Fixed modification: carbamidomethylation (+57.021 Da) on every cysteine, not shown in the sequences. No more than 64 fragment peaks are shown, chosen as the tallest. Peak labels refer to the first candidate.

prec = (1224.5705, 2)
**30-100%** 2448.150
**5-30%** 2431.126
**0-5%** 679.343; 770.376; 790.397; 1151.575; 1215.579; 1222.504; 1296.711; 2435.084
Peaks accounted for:
| m/z | ion |
|---|---|
| 790.397 | y8 |
| 1215.579 | precursor-H2O²⁺ |
| 2448.150 | precursor |
Best match: QQEKPEGAETTAATTN[Deamidated]GSLSDPSK
Confidence: 0.45
Close rivals: other, probability 0.55
Neutral mass: 2447.126 Da

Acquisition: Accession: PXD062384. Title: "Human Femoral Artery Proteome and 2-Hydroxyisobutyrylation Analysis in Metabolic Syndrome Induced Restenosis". Material from Homo sapiens was analysed. The sample was digested using trypsin. The mass spectrometer was timsTOF Pro. Processing: isotope clusters collapsed and converted to charge 1; other peaks left as measured.